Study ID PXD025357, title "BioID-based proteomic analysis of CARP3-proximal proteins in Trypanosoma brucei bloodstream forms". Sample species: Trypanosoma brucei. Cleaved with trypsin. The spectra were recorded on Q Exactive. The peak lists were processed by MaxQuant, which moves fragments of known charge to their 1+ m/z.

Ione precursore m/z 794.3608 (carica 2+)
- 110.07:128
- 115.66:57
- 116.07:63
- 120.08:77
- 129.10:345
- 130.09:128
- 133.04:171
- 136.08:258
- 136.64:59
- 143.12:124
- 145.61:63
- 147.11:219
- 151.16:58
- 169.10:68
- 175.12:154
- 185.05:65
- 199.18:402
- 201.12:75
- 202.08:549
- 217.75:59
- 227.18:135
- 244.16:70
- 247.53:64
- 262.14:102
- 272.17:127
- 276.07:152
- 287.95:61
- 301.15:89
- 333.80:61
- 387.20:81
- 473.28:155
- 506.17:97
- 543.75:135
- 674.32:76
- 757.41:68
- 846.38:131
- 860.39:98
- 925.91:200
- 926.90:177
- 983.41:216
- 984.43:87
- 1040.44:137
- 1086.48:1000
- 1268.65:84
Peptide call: LLC(cam)DPEADC(cam)EIPR
Estimated confidence: very strong, 99%
Alternative assignments: n/a
Mods: carbamidomethylation on C3 and carbamidomethylation on C9; Formula: C65H106N18O24S2; Calculated mass: 1586.7069 Da; Mass error: +0.1 ppm; Share of listed intensity explained: 35%; Backbone bonds with an ion: 7 of 12; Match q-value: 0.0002; Neutral mass: 1586.707 Da; Order taken from the database: P5-E6, A7-D8, C9-I11
Peak assignments:
- 133.04: imm C(cam)
- 175.12: y1
- 199.18: a2
- 227.18: b2
- 272.17: y2
- 387.20: b3
- 543.75: y9++
- 674.32: y5
- 860.39: y7
- 1086.48: y9